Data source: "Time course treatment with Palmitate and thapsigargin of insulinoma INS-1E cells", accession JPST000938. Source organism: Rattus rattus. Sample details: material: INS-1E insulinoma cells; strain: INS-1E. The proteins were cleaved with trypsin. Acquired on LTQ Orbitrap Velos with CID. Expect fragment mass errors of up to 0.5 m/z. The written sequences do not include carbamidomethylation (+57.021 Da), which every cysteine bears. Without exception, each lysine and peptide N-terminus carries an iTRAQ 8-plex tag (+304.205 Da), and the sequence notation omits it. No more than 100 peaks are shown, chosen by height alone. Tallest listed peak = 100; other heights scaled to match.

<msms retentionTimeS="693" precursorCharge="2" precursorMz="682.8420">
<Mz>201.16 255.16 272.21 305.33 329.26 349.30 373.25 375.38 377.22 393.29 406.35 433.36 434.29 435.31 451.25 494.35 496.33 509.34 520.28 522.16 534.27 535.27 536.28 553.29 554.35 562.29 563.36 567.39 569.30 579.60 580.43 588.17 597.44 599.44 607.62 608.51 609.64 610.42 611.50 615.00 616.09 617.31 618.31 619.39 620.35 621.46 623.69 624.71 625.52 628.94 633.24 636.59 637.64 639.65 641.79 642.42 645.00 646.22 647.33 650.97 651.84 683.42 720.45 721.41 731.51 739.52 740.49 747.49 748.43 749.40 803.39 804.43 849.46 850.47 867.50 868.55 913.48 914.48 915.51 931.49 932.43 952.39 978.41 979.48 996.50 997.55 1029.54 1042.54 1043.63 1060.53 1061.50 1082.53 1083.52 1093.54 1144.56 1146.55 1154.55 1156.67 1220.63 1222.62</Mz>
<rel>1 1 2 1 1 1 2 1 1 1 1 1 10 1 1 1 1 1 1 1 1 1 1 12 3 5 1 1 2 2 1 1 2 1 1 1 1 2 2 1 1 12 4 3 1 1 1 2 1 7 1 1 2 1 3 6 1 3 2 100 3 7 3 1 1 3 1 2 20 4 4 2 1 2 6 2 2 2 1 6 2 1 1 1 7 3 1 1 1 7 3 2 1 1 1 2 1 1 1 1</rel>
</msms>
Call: EQGEPM[+15.9949]TPR
Estimated confidence: 99%
Modifications: oxidation on M6
Share of listed intensity explained: 23%
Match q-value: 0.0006
Precursor neutral mass: 1363.669 Da
Order not fixed by the main ion series: P5-R9
Fragment ions: b1 at 434.29 | b1 M+1 at 435.31 | b2 at 562.29 | b2 M+1 at 563.36 | y5 at 617.31 | y5 M+1 at 618.31 | b3 at 619.39 | b3 M+1 at 620.35 | a4 at 720.45 | b4 at 748.43 | b4 M+1 at 749.40 | y7 at 803.39 | y7 M+1 at 804.43 | y8 at 931.49 | y8 M+1 at 932.43